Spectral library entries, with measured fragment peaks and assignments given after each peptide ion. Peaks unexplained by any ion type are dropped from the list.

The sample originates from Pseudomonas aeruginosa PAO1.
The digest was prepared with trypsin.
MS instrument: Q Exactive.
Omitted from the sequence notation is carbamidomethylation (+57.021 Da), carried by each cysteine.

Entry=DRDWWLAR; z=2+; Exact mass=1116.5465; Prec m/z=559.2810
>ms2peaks
86.0966 ... 78% <immonium L/I>
88.0393 ... 5% <a1>
158.0912 ... 12% <y1-NH3>
159.0907 ... 8% <immonium W>
175.1184 ... 68% <y1>
229.1276 ... 5% <y2-NH3>
246.1535 ... 11% <y2>
255.1060 ... 14% <b2-NH3>
272.1326 ... 9% <b2>
342.2056 ... 3% <y3-NH3>
359.2345 ... 11% <y3>
387.1626 ... 17% <b3>
493.2466 ... 11% <y7-NH3 2+>
501.7651 ... 100% <y7 2+>
545.3109 ... 12% <y4>
550.2630 ... 3% <parent-H2O 2+>
550.7659 ... 26% <parent-NH3 2+>
731.3998 ... 24% <y5>
759.3086 ... 13% <b5>
844.4092 ... 5% <a6>
846.4219 ... 19% <y6>
872.3875 ... 11% <b6>
915.4340 ... 4% <a7>
943.4229 ... 14% <b7>
Conf.: 99%

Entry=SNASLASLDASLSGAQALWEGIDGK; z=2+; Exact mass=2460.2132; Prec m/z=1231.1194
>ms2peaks
202.0819 ... 22% <b2>
204.1341 ... 32% <y2>
254.1494 ... 13% <internal ASL-H2O>
272.1601 ... 8% <internal ASL>
273.1185 ... 24% <b3>
319.1611 ... 42% <y3>
342.1404 ... 32% <b4-H2O>
360.1520 ... 20% <b4>
455.2223 ... 41% <b5-H2O>
456.2125 ... 9% <b5-NH3>
473.2409 ... 8% <b5>
489.2652 ... 85% <y5>
526.2606 ... 28% <b6-H2O>
527.2509 ... 7% <b6-NH3>
544.2727 ... 27% <b6>
613.2969 ... 23% <b7-H2O>
618.3086 ... 62% <y6>
631.2951 ... 7% <b7>
726.3768 ... 22% <b8-H2O>
727.3696 ... 9% <b8-NH3>
804.3881 ... 100% <y7>
912.4371 ... 10% <b10-H2O>
917.4766 ... 48% <y8>
930.4545 ... 14% <b10>
988.5079 ... 48% <y9>
1116.5593 ... 23% <y10>
1187.5974 ... 24% <y11>
1244.6185 ... 59% <y12>
1331.6573 ... 90% <y13>
1444.7428 ... 51% <y14>
1531.7703 ... 61% <y15>
1602.8149 ... 41% <y16>
1603.8192 ... 51% <y16 M+1>
1717.8339 ... 68% <y17>
1830.9182 ... 27% <y18>
1917.9662 ... 46% <y19>
Conf.: 99%

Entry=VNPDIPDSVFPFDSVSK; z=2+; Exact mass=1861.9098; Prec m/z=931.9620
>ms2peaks
129.1020 ... 4% <y1-H2O>
185.0919 ... 5% <internal PD-CO>
186.1229 ... 2% <a2>
212.1022 ... 7% <internal NP>
213.0864 ... 54% <internal PD>
214.1179 ... 28% <b2>
234.1440 ... 5% <y2>
300.1190 ... 4% <internal PDS>
326.1700 ... 32% <internal PDI>
327.1290 ... 6% <internal NPD>
409.1709 ... 6% <b4-NH3>
420.2437 ... 5% <y4>
426.1961 ... 17% <b4>
440.2138 ... 6% <internal NPDI>
511.2861 ... 5% <a5>
522.2531 ... 9% <b5-NH3>
535.2701 ... 4% <y5>
539.2829 ... 9% <b5>
546.2545 ... 6% <internal PDSVF>
662.8256 ... 4% <y12 2+>
663.3215 ... 5% <y12 2+ M+1>
761.3826 ... 2% <y7-H2O>
779.3908 ... 40% <y7>
825.4075 ... 2% <y15 2+>
926.4615 ... 19% <y8>
1025.5243 ... 4% <y9>
1112.5558 ... 9% <y10>
1227.5906 ... 5% <y11>
1306.6282 ... 5% <y12-H2O>
1324.6403 ... 100% <y12>
1437.7124 ... 5% <y13>
1649.7925 ... 2% <y15>
Conf.: 99%